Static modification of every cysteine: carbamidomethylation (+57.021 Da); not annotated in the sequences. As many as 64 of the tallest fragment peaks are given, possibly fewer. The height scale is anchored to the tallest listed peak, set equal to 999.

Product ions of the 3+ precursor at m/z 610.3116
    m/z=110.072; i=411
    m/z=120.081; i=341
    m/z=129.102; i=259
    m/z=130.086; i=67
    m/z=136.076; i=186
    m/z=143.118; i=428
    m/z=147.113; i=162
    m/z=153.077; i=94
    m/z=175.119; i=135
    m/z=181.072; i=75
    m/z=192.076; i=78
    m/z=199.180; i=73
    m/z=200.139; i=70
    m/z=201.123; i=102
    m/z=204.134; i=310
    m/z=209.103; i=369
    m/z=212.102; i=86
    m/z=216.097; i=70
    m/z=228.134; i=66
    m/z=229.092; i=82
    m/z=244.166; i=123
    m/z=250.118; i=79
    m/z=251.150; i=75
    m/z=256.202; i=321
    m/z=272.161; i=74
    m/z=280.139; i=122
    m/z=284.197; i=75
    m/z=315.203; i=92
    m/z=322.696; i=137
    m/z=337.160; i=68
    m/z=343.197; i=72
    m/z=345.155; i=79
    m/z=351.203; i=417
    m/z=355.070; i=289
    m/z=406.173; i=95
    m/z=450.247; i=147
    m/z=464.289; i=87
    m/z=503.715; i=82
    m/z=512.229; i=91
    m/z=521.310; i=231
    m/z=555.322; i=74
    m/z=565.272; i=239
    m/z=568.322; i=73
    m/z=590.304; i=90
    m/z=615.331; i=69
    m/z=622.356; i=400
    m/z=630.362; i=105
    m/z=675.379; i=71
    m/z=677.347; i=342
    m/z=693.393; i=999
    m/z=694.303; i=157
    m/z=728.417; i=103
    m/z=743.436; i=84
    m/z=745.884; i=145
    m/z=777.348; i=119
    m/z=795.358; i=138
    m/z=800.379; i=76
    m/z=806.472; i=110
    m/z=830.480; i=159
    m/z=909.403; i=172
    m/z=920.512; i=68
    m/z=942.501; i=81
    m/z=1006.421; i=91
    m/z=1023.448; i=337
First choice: AHAGLDETNNIATGLFGK
Assignment confidence: confident, 99%
Mods: none | Molecular formula: C79H125N23O27 | Calculated monoisotopic mass: 1827.9115 Da | Backbone bonds with an ion: 15 of 17 | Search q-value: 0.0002 | Observed mass: 1827.913 Da | Residues the ladder does not order: A1-H2, E7-T8
Matched peaks: 693.39 (y7); 351.20 (y3); 110.07 (imm H); 622.36 (y6); 209.10 (b2); 120.08 (imm F); 1023.45 (b10); 204.13 (y2); 129.10 (y1-H2O); 565.27 (b6); 521.31 (y5); 909.40 (b9); 147.11 (y1); 450.25 (b5); 795.36 (b8); 280.14 (b3); 777.35 (b8-H2O); 806.47 (y8); 1006.42 (b10-NH3); 512.23 (b10^2); 464.29 (y4); 503.72 (b10-NH3^2); 229.09 (int. NN); 272.16 (int. TGL); 343.20 (int. IATG); 675.38 (y7-H2O); 216.10 (int. TN); 200.14 (int. NI-CO); 920.51 (y9); 337.16 (b4); 130.09 (y1-NH3); 228.13 (int. NI)

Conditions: The sample comes from Tenebrio molitor. Sample details: material: ovary; time: 1 days post-eclosion. The proteins had been digested by trypsin. Fragmentation by HCD; spectra measured on Q Exactive HF.